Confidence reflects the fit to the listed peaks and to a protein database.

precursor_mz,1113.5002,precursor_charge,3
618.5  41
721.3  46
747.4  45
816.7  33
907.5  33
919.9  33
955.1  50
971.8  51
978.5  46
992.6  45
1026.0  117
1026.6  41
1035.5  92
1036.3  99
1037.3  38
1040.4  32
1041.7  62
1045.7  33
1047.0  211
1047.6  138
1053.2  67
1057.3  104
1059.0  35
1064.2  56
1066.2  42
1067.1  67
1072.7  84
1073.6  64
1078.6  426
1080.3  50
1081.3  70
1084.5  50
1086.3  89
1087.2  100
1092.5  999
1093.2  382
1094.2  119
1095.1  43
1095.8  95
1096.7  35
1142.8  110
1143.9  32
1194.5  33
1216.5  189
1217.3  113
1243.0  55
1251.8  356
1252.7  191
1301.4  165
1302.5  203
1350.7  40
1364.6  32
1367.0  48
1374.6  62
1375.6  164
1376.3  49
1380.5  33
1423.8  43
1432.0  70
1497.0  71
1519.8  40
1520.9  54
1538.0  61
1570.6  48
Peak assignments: y7 at 747.4, y8 +C[+57.0215] at 907.5, y9 +A at 978.5, y12 +DKE at 1350.7, y18++ at 1035.5, y19++ +D at 1092.5, y20++ +V at 1142.8, y22++ +AF at 1251.8, y23++ +V at 1301.4, y24++ +F at 1374.6, y27+++ +M[+15.9949]EN at 1047.0, b6-NH3 at 721.3, b21++ or y21++ at 1216.5
Proposed peptides:
1. TVM[+15.9949]ENFVAFVDKC[+71.0371]C[+57.0215]AADDKEAC[+57.0215]FAVEGPK - 55%
2. none of these - 45%
Measured neutral mass: 3337.479 Da

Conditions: The sample analysed here came from Staphylococcus aureus. Recorded for this sample: genotype: wild type; treatment: albumin bait; extract: albumin pull-down. Proteins were digested with trypsin. Data were collected with CID fragmentation on LTQ Orbitrap Elite. MS2 resolution: low (0.5 m/z tolerance).